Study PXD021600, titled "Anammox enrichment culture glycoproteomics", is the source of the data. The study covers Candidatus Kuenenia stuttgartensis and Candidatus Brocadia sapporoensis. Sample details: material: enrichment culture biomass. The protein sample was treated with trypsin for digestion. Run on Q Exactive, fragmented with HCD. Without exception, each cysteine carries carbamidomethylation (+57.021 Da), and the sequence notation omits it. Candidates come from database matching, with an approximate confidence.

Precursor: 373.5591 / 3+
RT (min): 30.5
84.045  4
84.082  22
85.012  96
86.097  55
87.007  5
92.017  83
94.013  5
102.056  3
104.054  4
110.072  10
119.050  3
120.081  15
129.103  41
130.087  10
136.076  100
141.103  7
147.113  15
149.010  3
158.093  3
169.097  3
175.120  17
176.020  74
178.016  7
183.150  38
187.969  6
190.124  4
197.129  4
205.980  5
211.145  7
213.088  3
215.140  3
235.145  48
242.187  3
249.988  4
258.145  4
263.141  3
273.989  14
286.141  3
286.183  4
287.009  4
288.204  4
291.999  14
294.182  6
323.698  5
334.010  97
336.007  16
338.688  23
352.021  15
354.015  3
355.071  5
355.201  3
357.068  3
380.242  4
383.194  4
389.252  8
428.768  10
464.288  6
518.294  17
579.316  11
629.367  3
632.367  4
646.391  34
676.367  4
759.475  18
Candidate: YVPLKETIR (confidence 99%)
PTMs: none | Molecular formula: C52H87N13O14 | Monoisotopic mass: 1117.6495 Da | Error: +5.3 ppm | Intensity explained: 34% | Source protein: ATP synthase subunit beta (atpD, Q1Q3H0) | Organism: Kuenenia stuttgartiensis
Fragment annotation: 84.045: imm. E-18, 84.082: imm. K-17, 86.097: imm. L/I, 102.056: imm. E, 136.076: imm. Y, 158.093: y_1-17, 175.120: y_1, 235.145: a_2, 263.141: b_2, 286.183: y_7^3, 288.204: y_2, 323.698: y_5^2, 380.242: y_6^2, 389.252: y_3, 428.768: y_7^2, 518.294: y_4, 629.367: y_5-17, 646.391: y_5, 759.475: y_6